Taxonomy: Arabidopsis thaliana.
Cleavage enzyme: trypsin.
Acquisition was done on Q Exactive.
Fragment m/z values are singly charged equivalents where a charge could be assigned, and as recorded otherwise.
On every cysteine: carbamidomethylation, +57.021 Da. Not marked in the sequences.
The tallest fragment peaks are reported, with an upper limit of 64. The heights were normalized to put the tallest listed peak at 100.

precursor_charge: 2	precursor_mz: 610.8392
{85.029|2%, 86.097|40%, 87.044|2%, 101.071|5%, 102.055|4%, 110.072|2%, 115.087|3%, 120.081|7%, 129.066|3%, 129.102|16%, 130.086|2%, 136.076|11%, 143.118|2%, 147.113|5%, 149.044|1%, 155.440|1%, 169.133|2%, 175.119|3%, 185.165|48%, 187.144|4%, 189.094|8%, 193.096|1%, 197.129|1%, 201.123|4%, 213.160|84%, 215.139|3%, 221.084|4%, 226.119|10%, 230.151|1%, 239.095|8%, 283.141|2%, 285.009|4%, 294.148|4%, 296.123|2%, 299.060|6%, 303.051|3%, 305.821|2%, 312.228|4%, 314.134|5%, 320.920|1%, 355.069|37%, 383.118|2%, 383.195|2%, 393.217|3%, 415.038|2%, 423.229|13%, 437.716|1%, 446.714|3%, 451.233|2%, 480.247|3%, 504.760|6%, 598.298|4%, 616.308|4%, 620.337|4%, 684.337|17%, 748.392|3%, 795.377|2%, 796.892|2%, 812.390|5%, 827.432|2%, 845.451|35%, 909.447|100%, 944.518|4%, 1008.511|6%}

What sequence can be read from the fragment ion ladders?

The neutral mass is 1219.664 Da for the 2+ precursor at m/z 610.8392.

Start at 19.018 (water plus a proton) and follow the y series from the C-terminus:
y1 147.113: +128.095 = K
y2 294.148: +147.035 = M(+15.99)
y3 393.217: +99.069 = V
y4 480.247: +87.030 = S
y6 684.337: +204.090 = a gap that may be F + G (this step gives no order)
y7 812.390: +128.053 = Q
y8 909.447: +97.057 = P
y9 1008.511: +99.064 = V
How far from the last y ion to MH+? 212.16 = a gap that may be L/I + V (this step gives no order)

b fragments, read from the N-terminus, starting with one proton (1.007):
b2 213.160: +212.153 = a gap that may be L/I + V (this step gives no order)
b3 312.228: +99.068 = V

These singly charged ions give only part of the sequence: <212.153>VPQ<204.090>SVM[Oxidation]K.

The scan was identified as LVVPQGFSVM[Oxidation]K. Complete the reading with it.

The gap of 212.153 is LV, calculated 212.152.
The gap of 204.090 is GF, calculated 204.090.
The peptide's calculated mass is 1219.663 Da.

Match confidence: 99%
Fragment matches: 147.113 (y1); 294.148 (y2); 393.217 (y3); 480.247 (y4); 684.337 (y6); 812.390 (y7); 909.447 (y8); 1008.511 (y9); 504.760 (y9++); 213.160 (b2); 312.228 (b3); 129.102 (y1-H2O); 130.086 (y1-NH3); 230.151 (y2-CH4SO); 620.337 (y6-CH4SO); 795.377 (y7-NH3); 845.451 (y8-CH4SO); 446.714 (y8-NH3++); 944.518 (y9-CH4SO); 185.165 (a2); 169.133 (VP-CO internal); 197.129 (VP internal); 226.119 (PQ internal); 283.141 (PQG internal); 616.308 (PQGFSV internal); 86.097 (immonium L/I); 101.071 (immonium Q); 120.081 (immonium F)